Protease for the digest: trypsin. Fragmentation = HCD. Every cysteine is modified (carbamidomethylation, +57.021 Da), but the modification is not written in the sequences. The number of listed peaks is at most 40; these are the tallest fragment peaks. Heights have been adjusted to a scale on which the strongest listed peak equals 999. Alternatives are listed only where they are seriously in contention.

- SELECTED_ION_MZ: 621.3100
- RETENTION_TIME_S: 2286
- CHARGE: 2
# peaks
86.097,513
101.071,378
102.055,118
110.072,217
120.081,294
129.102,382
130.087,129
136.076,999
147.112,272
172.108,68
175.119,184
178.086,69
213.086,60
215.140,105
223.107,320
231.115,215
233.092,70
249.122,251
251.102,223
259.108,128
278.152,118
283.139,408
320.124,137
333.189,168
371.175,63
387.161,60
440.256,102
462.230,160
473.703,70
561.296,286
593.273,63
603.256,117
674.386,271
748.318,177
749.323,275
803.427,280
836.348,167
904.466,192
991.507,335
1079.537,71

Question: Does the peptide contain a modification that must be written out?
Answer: No modification to report.

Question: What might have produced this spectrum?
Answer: YSSTEIVEGTR
Reliability: strong, 90%

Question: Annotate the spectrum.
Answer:
- y1, 175.119
- y3, 333.189
- y4, 462.230
- y5, 561.296
- y6, 674.386
- y7, 803.427
- y8, 904.466
- y9, 991.507
- b2, 251.102
- b2-H2O, 233.092
- b3-H2O, 320.124
- a2, 223.107
- L/I immonium, 86.097
- E immonium, 102.055
- Y immonium, 136.076

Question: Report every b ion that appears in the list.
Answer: b2.

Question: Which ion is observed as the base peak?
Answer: Ion: Y immonium. m/z: 136.076. Corresponds to the immonium ion of tyrosine.